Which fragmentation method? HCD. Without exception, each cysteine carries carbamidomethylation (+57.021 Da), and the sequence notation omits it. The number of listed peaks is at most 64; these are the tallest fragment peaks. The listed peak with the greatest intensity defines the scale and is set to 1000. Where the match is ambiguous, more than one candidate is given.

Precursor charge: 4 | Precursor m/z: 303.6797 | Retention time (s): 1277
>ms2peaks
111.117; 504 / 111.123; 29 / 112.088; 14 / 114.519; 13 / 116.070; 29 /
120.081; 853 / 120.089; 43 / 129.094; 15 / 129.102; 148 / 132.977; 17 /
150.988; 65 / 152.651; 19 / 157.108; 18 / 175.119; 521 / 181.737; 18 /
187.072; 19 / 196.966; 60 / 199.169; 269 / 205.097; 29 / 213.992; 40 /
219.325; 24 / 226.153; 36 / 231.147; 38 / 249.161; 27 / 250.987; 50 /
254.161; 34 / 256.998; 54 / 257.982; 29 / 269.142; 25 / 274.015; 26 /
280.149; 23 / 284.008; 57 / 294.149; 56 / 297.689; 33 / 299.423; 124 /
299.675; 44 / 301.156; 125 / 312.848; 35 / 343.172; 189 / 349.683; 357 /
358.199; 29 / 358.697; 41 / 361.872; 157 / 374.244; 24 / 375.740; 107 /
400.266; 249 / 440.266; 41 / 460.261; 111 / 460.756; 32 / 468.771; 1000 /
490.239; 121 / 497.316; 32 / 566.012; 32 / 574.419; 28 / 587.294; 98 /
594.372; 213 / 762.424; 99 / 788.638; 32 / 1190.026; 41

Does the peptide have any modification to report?
No.

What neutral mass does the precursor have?
Computed: 1210.690 Da. Method: (m/z − 1.00728) × 4.

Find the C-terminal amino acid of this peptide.
That is arginine (R).

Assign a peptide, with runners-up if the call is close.
KFGERPPPKR
How sure: 99%

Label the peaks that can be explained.
y1	175.12
y3	400.27
y4	497.32
y4 2+	249.16
y5	594.37
y5 2+	297.69
y6 2+	375.74
y7 2+	440.27
y8 2+	468.77
y8 3+	312.85
y9 3+	361.87
b6 2+	358.20
y1-H2O	157.11
y8-NH3 2+	460.26
b5-NH3 2+	301.16
b6-NH3 2+	349.68
prec-NH3 4+	299.42
internal-GE	187.07
internal-FG	205.10
internal-PK	226.15
internal-RP	254.16
internal-GER	343.17
internal-FGER	490.24
immonium R-NH3	112.09
immonium F	120.08
prec-NH3 4+ isotope	299.68

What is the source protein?
Recombining binding protein suppressor of hairless (RBPJ, Q06330), residues 21 to 30.

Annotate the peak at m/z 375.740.
mz=375.740; ion=y6 2+; description=the last 6 residues (RPPPKR), charge 2+

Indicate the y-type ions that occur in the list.
y1, y3, y4, y5, y6, y7, y8 and y9.

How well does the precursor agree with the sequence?
The calculated m/z comes out at 303.6806, for an error of -3.1 ppm.